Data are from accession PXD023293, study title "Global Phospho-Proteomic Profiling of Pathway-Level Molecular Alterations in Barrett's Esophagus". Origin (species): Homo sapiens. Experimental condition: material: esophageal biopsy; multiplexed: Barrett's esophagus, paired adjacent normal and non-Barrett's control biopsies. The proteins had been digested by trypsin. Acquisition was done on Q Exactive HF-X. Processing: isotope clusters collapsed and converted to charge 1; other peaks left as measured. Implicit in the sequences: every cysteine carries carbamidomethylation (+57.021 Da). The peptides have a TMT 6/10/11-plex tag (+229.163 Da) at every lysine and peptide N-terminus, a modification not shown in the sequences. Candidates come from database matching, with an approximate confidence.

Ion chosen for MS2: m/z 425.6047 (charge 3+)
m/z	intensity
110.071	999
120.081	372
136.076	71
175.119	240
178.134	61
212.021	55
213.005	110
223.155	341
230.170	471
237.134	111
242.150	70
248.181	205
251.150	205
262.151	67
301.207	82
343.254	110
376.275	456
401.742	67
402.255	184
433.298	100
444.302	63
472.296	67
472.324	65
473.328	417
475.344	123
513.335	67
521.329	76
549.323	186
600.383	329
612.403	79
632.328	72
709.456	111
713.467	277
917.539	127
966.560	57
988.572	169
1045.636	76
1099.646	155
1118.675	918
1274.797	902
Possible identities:
1. ATFPRPK, 0.98
Modifications: only the fixed ones
Precursor error: +0.8 ppm
Explained intensity: 39%
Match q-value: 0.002
Identified fragments: immonium F at 120.08, whole tag at 230.17, b1 at 301.21, y1 at 376.28, b5^2+ at 401.74, b2 at 402.26, y2 at 473.33, a3 at 521.33, b3 at 549.32, y3-NH3 at 612.40, y4-NH3 at 709.46, parent at 1274.80